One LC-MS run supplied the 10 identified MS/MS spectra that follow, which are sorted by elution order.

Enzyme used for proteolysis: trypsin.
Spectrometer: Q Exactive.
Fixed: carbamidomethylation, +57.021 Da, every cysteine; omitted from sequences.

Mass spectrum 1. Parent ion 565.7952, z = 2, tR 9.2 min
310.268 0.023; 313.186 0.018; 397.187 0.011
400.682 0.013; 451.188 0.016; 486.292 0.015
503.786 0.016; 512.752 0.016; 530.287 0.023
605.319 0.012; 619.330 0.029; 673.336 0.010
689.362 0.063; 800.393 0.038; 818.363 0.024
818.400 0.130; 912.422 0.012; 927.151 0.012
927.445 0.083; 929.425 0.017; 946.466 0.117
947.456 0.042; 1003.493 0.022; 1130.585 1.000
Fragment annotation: 689.362 (y6); 818.400 (y7); 946.466 (y8); 313.186 (b3); 927.445 (b8); 800.393 (y7-18); 929.425 (y8-17); 1130.585 (prec)
Call: ALQEAREEGK (confidence 0.90)

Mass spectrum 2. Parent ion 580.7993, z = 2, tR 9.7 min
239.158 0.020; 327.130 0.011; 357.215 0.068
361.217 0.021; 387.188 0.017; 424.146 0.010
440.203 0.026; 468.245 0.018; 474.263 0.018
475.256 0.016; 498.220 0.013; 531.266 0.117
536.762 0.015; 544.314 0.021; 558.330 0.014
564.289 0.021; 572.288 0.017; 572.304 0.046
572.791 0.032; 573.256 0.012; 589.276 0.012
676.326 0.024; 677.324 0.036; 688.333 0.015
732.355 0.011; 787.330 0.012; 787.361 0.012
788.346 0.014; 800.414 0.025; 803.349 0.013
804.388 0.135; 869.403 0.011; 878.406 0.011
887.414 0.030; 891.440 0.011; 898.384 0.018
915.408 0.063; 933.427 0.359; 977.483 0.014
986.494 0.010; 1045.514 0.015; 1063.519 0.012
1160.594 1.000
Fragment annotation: 474.263 (y4); 676.326 (y6); 804.388 (y7); 933.427 (y8); 531.266 (y9(2+)); 357.215 (b3); 572.304 (b5); 800.414 (b7); 787.361 (y7-17); 915.408 (y8-18); 468.245 (b4-17); 572.288 (prec-17(2+)); 1160.594 (prec); 387.188 (int. SDLA)
Call: VKEQSDLADR (confidence 0.99)

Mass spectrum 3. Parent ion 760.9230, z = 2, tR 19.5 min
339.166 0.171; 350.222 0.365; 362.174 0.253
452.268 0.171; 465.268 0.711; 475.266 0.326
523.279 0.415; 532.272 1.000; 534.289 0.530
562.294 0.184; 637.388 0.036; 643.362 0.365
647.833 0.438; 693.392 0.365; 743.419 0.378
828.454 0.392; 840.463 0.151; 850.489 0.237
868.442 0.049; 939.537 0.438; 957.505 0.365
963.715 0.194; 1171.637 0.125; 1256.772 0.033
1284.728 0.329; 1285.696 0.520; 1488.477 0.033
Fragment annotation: 532.272 (y6); 828.454 (y9); 957.505 (y10); 1171.637 (y12); 1284.728 (y13); 350.222 (b3); 693.392 (b6)
Call: VHLTLEPAKGGAAEK (confidence 0.90)

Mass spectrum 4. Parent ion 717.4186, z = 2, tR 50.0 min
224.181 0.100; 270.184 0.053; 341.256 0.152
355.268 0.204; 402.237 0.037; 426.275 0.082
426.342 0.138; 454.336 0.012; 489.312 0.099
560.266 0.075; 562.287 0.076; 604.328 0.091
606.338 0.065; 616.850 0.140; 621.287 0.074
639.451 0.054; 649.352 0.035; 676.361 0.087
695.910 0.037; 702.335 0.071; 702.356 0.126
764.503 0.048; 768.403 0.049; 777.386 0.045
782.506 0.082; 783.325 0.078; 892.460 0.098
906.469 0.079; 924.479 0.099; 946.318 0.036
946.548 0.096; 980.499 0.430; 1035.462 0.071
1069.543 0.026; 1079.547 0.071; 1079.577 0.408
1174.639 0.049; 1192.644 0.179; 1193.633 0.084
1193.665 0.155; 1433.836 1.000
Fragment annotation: 604.328 (y6); 980.499 (y10); 1079.577 (y11); 1192.644 (y12); 355.268 (b3); 454.336 (b4); 1174.639 (y12-18); 426.342 (a4); 1433.836 (prec)
Call: LKIVGGVYDLATGK (confidence 0.90)

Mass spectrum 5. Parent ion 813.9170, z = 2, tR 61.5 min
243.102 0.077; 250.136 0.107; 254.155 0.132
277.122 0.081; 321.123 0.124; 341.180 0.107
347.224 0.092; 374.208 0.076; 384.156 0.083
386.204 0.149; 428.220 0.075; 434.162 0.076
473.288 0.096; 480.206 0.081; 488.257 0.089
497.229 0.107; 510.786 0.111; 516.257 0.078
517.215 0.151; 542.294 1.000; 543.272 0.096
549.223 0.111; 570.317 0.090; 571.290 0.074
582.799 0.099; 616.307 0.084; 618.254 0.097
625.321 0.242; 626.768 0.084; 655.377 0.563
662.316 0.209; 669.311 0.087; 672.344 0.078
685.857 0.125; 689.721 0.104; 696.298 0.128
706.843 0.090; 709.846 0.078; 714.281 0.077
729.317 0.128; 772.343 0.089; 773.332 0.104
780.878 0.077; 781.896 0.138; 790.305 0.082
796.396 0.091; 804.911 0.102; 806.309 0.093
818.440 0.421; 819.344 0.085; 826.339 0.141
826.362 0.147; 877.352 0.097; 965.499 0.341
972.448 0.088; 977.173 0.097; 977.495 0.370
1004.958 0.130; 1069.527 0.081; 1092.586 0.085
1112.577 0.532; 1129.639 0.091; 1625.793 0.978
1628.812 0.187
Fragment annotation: 542.294 (y5); 655.377 (y6); 818.440 (y7); 1112.577 (y9); 386.204 (b5); 662.316 (b7); 972.448 (b9); 341.180 (y3-17); 804.911 (prec-18(2+)); 374.208 (int. YLP); 571.290 (int. FFYL)
Call: LSAGGEFFYLPSNPK (confidence 0.90)

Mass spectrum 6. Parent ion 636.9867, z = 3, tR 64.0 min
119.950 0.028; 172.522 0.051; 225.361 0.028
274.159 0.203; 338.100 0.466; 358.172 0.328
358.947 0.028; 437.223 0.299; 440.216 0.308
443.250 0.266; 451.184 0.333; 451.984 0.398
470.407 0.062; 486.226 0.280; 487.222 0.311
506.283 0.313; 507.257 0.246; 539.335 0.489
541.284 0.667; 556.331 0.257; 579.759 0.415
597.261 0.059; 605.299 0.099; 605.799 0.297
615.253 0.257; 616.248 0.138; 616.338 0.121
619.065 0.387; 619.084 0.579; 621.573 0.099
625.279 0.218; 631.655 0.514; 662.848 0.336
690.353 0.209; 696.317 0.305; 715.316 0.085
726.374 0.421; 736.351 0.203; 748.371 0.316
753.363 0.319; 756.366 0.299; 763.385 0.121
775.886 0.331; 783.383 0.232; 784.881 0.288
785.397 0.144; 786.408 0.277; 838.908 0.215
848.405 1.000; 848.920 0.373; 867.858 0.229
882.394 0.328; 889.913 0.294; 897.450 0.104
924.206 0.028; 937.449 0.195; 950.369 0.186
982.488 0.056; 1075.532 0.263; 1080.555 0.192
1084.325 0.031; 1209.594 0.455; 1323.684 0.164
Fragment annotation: 437.223 (y3); 753.363 (y6); 1080.555 (y9); 1209.594 (y10); 605.299 (y10(2+)); 726.374 (y12(2+)); 783.383 (y13(2+)); 736.351 (y6-17); 838.908 (y14-18(2+)); 440.216 (b4-18)
Call: TLENELEVVEGMKFDR (confidence 0.90)

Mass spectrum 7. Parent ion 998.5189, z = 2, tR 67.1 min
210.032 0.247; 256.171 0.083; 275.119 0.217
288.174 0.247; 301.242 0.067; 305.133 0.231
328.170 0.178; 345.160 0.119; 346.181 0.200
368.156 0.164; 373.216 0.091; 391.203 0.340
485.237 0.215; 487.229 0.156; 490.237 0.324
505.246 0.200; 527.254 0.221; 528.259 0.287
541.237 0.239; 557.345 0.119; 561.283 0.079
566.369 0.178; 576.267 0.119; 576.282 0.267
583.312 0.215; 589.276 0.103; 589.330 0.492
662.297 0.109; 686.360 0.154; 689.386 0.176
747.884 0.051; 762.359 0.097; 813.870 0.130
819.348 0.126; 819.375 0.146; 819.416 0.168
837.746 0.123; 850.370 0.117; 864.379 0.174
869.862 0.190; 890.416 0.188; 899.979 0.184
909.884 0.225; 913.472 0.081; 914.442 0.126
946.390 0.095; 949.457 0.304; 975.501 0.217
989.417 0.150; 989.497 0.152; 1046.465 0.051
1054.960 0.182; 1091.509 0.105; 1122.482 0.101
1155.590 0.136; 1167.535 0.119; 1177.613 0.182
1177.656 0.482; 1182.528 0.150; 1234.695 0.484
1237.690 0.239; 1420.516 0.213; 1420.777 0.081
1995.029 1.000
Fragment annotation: 373.216 (y3); 557.345 (y5); 1177.656 (y11); 589.330 (y11(2+)); 1234.695 (y12); 1420.777 (y13); 505.246 (b5); 576.282 (b6); 762.359 (b7); 819.375 (b8); 487.229 (b5-18); 989.497 (prec-18(2+))
Call: AASFQAWGPPSPELLAPTR (confidence 0.90)

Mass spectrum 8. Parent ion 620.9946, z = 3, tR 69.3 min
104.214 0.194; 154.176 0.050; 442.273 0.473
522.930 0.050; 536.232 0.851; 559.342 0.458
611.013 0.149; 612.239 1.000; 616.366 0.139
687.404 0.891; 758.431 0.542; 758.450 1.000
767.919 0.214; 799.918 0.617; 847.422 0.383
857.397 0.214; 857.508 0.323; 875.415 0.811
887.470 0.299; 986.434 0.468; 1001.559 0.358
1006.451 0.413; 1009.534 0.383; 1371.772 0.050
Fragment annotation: 559.342 (y5); 616.366 (y6); 687.404 (y7); 857.508 (y9); 536.232 (b5); 875.415 (b8); 857.397 (b8-18); 847.422 (a8)
Call: FDTTAPELEVAAGELGIK (confidence 0.90)

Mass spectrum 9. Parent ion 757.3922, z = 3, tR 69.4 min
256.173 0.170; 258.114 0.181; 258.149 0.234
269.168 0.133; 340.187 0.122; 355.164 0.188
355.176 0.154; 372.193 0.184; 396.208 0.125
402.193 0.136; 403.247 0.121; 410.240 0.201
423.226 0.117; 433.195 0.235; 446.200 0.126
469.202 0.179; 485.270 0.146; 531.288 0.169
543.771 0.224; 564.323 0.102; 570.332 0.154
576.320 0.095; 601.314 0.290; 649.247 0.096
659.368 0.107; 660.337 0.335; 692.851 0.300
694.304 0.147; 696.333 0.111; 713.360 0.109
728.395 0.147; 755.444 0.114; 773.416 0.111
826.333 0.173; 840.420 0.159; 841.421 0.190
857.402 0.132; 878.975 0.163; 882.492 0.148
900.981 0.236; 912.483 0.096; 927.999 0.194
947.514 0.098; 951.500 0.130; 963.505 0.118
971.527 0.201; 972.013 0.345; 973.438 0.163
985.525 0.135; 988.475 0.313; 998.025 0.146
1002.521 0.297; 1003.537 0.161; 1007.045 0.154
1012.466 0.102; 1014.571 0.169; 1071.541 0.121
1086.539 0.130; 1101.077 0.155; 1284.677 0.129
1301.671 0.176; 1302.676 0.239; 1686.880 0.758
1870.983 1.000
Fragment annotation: 531.288 (y5); 660.337 (y6); 773.416 (y7); 1002.521 (y10); 1301.671 (y13); 1686.880 (y17); 1870.983 (y19); 971.527 (y20(2+)); 1007.045 (y21(2+)); 1071.541 (y22(2+)); 841.421 (b10); 998.025 (y21-18(2+)); 951.500 (b11-18); 1302.676 (y13+i)
Call: AGEAAALDAAKGELGTALEEAVGR (confidence 0.90)

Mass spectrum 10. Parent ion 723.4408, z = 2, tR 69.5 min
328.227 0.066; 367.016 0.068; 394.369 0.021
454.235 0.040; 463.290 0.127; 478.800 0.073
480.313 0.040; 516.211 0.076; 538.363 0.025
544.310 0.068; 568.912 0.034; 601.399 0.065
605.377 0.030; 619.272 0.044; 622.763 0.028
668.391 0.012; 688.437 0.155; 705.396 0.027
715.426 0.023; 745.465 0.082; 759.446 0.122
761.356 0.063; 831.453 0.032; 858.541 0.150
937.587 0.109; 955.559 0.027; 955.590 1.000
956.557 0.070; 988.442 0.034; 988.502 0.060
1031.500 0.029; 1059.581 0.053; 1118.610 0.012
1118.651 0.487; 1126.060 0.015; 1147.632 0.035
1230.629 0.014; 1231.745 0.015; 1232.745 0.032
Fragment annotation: 601.399 (y5); 688.437 (y6); 745.465 (y7); 858.541 (y8); 955.590 (y9); 1118.651 (y10); 1231.745 (y11); 328.227 (b3); 937.587 (y9-18)
Call: TIIYPLGSTIVLR (confidence 0.99)